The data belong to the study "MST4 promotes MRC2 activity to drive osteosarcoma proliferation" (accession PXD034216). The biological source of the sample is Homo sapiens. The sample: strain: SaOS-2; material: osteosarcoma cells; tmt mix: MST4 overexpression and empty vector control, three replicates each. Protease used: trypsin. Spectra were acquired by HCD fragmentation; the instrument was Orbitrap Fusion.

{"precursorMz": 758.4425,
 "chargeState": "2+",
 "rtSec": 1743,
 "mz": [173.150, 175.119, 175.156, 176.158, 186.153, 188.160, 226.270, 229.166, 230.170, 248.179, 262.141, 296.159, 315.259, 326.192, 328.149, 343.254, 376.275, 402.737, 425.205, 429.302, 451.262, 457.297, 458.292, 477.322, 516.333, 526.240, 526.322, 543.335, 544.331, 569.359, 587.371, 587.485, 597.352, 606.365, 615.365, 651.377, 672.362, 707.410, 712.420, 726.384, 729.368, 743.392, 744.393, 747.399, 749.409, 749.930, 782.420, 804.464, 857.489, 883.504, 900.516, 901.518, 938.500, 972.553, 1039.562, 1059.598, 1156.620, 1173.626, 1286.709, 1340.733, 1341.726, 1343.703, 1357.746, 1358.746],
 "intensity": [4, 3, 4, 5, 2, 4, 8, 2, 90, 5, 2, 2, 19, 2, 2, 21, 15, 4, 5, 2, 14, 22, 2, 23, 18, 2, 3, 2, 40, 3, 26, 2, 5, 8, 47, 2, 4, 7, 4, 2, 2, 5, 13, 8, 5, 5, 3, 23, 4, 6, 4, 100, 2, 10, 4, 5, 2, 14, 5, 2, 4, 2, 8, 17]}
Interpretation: [+229.1629]-INSAPPTETK[+229.1629], very high, 99%
Modified residues: a TMT 6/10/11-plex tag on the N-terminus and a TMT 6/10/11-plex tag on K10
Calculated monoisotopic mass: 1514.8710 Da
Error: -0.4 ppm
Share of listed intensity explained: 79%
From protein: Bromodomain adjacent to zinc finger domain protein 1A (BAZ1A, Q9NRL2)
Position in protein: 1318-1327
Organism: Homo sapiens
Order not shown by the fragments: none
Peak assignments: 230.170 = whole tag, 296.159 = internal-PPT, 315.259 = a1, 328.149 = internal-PTE, 343.254 = b1, 376.275 = y1, 402.737 = y5++, 425.205 = internal-PPTE, 429.302 = a2, 451.262 = y6++, 457.297 = b2, 477.322 = y2, 516.333 = a3, 526.322 = b3-H2O, 544.331 = b3, 587.371 = a4, 597.352 = b4-H2O, 606.365 = y3, 615.365 = b4, 707.410 = y4, 712.420 = b5, 749.930 = p-NH3++, 804.464 = y5, 883.504 = y6-H2O, 901.518 = y6, 972.553 = y7, 1039.562 = b8, 1059.598 = y8, 1173.626 = y9